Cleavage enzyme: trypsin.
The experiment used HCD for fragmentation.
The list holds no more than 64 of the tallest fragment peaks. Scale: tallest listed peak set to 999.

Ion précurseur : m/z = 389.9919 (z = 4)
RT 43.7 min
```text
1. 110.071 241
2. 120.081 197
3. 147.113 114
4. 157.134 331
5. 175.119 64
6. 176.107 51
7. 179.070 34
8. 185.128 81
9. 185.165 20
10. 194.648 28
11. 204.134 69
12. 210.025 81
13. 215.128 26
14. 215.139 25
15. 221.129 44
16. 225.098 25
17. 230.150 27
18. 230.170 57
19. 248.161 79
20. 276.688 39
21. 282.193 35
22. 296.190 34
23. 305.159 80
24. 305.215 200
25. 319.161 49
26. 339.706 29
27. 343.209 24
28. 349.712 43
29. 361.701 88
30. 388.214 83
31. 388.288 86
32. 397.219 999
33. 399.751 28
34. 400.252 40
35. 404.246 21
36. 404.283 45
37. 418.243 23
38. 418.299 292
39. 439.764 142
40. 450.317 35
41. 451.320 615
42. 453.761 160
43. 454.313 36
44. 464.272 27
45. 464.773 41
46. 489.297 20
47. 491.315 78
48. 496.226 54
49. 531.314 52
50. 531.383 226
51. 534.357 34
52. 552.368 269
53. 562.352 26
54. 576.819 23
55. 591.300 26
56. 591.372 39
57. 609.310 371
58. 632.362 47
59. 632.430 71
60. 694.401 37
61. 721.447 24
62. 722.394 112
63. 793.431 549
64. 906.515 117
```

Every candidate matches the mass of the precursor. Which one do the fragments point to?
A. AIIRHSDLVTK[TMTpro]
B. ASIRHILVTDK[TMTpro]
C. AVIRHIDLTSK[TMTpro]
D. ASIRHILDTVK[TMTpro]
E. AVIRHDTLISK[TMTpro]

The answer is A.

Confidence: 0.99
Annotation: 451.32 y1+ | 552.37 y2+ | 276.69 y2++ | 185.13 b2+ | 454.31 b4+ | 591.37 b5+ | 296.19 b5++ | 339.71 b6++ | 793.43 b7+ | 397.22 b7++ | 906.52 b8+ | 453.76 b8++ | 534.36 y2-H2O+ | 388.21 b7-H2O++ | 157.13 a2+ | 225.10 int HS | 496.23 int RHSD | 110.07 imm(H) | 305.22 cleaved tag